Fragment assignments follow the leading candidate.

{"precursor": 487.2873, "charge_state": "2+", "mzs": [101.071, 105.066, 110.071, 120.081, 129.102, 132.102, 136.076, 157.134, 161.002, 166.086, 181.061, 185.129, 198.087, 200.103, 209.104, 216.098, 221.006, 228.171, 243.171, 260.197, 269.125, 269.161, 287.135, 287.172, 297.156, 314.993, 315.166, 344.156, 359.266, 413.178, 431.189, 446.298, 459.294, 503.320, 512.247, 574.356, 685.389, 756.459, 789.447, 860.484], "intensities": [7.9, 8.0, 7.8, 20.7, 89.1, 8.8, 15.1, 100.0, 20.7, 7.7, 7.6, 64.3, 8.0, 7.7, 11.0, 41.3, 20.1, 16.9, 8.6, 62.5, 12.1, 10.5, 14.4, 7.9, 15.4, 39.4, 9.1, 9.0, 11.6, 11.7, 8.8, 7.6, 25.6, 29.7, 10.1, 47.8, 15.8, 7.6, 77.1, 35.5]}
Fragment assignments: y1 = 132.102, y2 = 260.197, y3 = 359.266, y4 = 446.298, y5 = 503.320, y6 = 574.356, y8 = 789.447, y9 = 860.484, b2 = 185.129, y2-NH3 = 243.171, y7-NH3 = 685.389, a2 = 157.134, int. SQ-H2O = 198.087, int. QA = 200.103, int. SQ = 216.098, int. VK = 228.171, int. ASQ-H2O = 269.125, int. ASQ = 287.135, int. AGSV = 315.166, int. SQAG = 344.156, imm. Q = 101.071
Putative peptide: LASQAGSVKL
Reliability: 0.99
Could also be: none in contention
PTMs: none; Monoisotopic mass: 972.5604 Da; Precursor error: -0.4 ppm; Matched intensity: 63%; Bonds covered: 8 of 9; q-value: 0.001; From protein: Aminomethyltransferase (gcst-1, Q22968); Observed mass: 972.560 Da; Order taken from the database: S3-Q4

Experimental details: This sample is of Caenorhabditis elegans origin. Conditions of this sample: strain: syp-4::ha(ie29); gfp::cosa-1(meIs8); genotype: HA-tagged SYP-4, GFP-tagged COSA-1; material: meiotic nuclei from germline; time: young adult (48 hours after L1); medium: peptone-enriched nematode growth medium with E. coli OP50; treatment: bait: anti-HA antibody (SYP-4::HA); extract: anti-HA immunoprecipitation, in-gel digestion. The sample was digested using chymotrypsin.